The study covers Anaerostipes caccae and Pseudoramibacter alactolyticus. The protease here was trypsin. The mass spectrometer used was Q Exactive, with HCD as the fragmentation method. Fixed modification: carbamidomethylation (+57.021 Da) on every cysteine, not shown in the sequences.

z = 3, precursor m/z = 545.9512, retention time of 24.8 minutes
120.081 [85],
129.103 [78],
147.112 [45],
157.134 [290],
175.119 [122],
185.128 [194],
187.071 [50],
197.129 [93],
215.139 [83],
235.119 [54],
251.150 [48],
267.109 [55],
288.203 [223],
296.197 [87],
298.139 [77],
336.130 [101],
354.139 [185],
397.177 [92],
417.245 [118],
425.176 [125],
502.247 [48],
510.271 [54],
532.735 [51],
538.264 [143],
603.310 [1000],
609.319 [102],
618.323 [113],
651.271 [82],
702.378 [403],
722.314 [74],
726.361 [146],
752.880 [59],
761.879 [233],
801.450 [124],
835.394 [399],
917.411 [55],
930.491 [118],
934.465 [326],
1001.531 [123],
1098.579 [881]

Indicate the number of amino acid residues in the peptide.
A total of 15 residues.

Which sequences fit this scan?
1. LASEHPAEVVGEEIR: almost certain, 99%

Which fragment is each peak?
175.119	y1+
288.203	y2+
417.245	y3+
603.310	y5+
702.378	y6+
801.450	y7+
930.491	y8+
1001.531	y9+
1098.579	y10+
618.323	y11++
726.361	y13++
761.879	y14++
185.128	b2+
538.264	b5+
835.394	b8+
934.465	b9+
609.319	y11-H2O++
752.880	y14-H2O++
157.134	a2+
510.271	a5+
187.071	int(GE)
235.119	int(HP)
267.109	int(EH)
298.139	int(PAE)
336.130	int(SEH-H2O)
354.139	int(SEH)
425.176	int(ASEH)

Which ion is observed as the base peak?
m/z 603.310 is y5+: the last 5 residues (GEEIR), charge 1+.

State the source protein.
Ketol-acid reductoisomerase (NADP(+)) (ilvC, B0MCX7, Anaerostipes caccae), residues 315 to 329.